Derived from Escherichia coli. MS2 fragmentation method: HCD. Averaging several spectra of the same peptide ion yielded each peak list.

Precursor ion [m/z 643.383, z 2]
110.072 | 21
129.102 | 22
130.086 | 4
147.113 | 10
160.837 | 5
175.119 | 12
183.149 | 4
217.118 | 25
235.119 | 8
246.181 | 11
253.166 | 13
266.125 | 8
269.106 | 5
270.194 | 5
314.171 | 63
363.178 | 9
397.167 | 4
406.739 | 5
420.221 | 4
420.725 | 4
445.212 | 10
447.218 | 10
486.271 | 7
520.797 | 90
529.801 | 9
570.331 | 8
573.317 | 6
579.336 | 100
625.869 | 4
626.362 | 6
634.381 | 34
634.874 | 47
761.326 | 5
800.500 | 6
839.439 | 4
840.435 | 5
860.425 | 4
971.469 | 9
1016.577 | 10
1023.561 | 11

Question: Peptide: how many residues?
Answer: Residue count: 11.

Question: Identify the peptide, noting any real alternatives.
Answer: LRSEIGRLDVK [99%]

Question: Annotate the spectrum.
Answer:
- 129.102: y1-H2O+
- 130.086: y1-NH3+
- 147.113: y1+
- 246.181: y2+
- 253.166: b2-NH3+
- 270.194: b2+
- 406.739: b7++
- 486.271: b4+
- 520.797: b9++
- 570.331: b10++
- 634.381: parent-H2O++
- 634.874: parent-NH3++
- 800.500: y7+
- 1016.577: y9+
- 1023.561: b9-NH3+

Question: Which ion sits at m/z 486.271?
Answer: m/z 486.271 is identified as b4+, representing the first 4 residues (LRSE), charge 1+.